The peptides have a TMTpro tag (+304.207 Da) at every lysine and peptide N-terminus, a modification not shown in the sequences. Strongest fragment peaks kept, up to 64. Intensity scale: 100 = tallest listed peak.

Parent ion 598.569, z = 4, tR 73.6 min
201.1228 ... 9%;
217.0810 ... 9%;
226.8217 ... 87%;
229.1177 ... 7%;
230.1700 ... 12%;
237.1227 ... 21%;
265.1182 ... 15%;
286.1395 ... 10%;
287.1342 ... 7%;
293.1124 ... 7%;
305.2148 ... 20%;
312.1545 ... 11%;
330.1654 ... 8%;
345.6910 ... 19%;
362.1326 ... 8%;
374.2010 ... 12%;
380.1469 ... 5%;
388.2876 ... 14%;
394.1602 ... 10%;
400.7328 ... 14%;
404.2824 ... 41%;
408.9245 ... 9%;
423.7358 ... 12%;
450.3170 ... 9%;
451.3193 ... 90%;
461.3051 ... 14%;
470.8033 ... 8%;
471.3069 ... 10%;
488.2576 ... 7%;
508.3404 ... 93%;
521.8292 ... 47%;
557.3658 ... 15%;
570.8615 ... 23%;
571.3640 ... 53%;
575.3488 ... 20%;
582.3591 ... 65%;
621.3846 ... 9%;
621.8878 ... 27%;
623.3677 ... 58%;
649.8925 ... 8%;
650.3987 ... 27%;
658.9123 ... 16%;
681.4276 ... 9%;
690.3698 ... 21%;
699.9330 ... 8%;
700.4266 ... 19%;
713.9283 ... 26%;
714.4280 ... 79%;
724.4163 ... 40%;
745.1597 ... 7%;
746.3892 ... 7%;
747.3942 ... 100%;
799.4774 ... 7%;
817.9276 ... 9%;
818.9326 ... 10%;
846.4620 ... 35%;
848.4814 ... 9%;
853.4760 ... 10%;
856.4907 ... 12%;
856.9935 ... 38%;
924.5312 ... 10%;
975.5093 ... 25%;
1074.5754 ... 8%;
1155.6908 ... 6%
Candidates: {"VGNDGVEVTYESLTDGK": "almost certain, 99%"}
Modified residues: only the fixed ones
Elemental formula: C91[13C]14H169N21[15N]4O37
Calculated monoisotopic mass: 2390.2462 Da
Intensity explained: 43%
Bonds covered: 13 of 16
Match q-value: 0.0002
Measured neutral mass: 2390.247 Da
Matched peaks: y(1) (451.32), y(2) (508.34), y(3) (623.37), y(4) (724.42), y(6) (924.53), b(1) (404.28), b(2) (461.31), b(3) (575.35), b(4) (690.37), b(5) (747.39), b(6) (846.46), b(7) (975.51), b(8) (1074.58), GVE internal (286.14), EVT-H2O internal (312.15), EVT internal (330.17), YES-H2O internal (362.13), YES internal (380.15), TYE internal (394.16), tag ion (305.21)

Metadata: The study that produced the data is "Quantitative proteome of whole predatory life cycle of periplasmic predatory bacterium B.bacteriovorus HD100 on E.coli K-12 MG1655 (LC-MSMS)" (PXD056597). The sample was sourced from Bdellovibrio bacteriovorus HD100. The study measures the proteome of the predatory bacterium Bdellovibrio bacteriovorus HD100 across its whole predatory life cycle on Escherichia coli K-12 MG1655 prey, sampling from 15 min to 7 h after mixing, plus attack-phase predator and prey-only controls. Each biological replicate (five in total) was TMTpro 18-plex labelled with a pooled reference, then fractionated at high pH before LC-MS/MS. Recorded for this sample: strain: HD100 and K-12 MG1655; material: cell pellet; genotype: wild type; medium: Ca/HEPES buffer. Protein cleavage by trypsin. Instrument: Orbitrap Fusion Lumos.